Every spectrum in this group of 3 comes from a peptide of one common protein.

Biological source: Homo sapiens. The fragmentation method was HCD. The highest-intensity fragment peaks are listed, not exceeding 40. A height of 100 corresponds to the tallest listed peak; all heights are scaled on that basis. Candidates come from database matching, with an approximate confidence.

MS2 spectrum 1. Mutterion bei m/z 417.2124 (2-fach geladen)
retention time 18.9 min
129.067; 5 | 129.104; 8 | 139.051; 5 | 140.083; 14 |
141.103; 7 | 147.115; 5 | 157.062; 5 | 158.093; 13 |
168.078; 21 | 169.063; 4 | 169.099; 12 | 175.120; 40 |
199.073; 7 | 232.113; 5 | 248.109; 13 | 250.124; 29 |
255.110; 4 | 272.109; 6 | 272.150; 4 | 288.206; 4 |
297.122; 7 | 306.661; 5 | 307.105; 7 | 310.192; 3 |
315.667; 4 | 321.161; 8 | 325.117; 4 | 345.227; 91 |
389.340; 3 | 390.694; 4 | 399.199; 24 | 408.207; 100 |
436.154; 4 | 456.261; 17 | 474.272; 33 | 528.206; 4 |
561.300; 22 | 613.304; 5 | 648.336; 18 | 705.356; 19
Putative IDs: {"QGSSEGLR": "99%"}
Identified fragments: 408.207 -> parent-H2O^2 | 345.227 -> y3 | 175.120 -> y1 | 474.272 -> y4 | 561.300 -> y5 | 168.078 -> b2-H2O | 705.356 -> y7 | 648.336 -> y6 | 456.261 -> y4-H2O | 158.093 -> a2 | 288.206 -> y2 | 528.206 -> b6-H2O | 169.063 -> b2-NH3 | 255.110 -> b3-H2O | 272.150 -> y5-H2O^2 | 315.667 -> y6-H2O^2

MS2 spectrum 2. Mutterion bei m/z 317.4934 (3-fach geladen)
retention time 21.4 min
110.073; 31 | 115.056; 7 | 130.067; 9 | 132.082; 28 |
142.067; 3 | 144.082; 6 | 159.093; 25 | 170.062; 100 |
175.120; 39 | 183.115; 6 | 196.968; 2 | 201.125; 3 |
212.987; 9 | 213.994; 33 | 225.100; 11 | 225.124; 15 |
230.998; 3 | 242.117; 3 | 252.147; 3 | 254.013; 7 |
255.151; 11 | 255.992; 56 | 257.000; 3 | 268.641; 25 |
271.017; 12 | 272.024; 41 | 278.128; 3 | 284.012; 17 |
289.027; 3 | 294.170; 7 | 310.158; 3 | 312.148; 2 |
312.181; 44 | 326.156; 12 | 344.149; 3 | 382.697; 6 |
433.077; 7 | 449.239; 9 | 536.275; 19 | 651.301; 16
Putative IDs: {"WLDSHHR": "99%"}
Identified fragments: 312.181 -> y2 | 175.120 -> y1 | 110.073 -> immonium H | 159.093 -> immonium W | 268.641 -> y4^2 | 536.275 -> y4 | 651.301 -> y5 | 225.124 -> y3^2 | 326.156 -> y5^2 | 449.239 -> y3 | 294.170 -> y2-H2O | 382.697 -> y6^2

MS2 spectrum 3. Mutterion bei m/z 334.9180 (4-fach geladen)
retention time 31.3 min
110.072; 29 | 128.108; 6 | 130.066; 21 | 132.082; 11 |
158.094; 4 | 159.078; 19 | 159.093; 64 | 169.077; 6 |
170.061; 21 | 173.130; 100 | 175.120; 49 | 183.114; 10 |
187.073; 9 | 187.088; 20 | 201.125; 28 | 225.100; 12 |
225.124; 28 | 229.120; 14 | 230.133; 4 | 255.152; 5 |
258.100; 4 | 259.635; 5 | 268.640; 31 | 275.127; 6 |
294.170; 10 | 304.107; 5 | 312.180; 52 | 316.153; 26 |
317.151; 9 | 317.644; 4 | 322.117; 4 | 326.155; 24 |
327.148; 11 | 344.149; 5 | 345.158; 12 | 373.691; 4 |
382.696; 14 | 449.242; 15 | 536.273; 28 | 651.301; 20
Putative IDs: {"SLDAWLDSHHR": "99%"}
Identified fragments: 173.130 -> a2 | 159.093 -> immonium W | 312.180 -> y2 | 175.120 -> y1 | 268.640 -> y4^2 | 110.072 -> immonium H | 201.125 -> b2 | 536.273 -> y4 | 225.124 -> y3^2 | 316.153 -> b3 | 326.155 -> y5^2 | 651.301 -> y5 | 159.078 -> int. DA-CO | 449.242 -> y3 | 382.696 -> y6^2 | 229.120 -> int. LD | 225.100 -> int. SH | 183.114 -> b2-H2O | 294.170 -> y2-H2O | 187.073 -> int. DA | 317.151 -> y5-H2O^2 | 275.127 -> int. HH | 259.635 -> y4-H2O^2 | 317.644 -> y5-NH3^2 | 158.094 -> y1-NH3 | 373.691 -> y6-H2O^2

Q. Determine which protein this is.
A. 3-hydroxyanthranilate 3,4-dioxygenase (HAAO, P46952).

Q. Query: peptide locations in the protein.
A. SLDAWLDSHHR (182-192), WLDSHHR (186-192), QGSSEGLR (216-223).

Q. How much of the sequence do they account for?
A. 19 out of 286 residues (7%).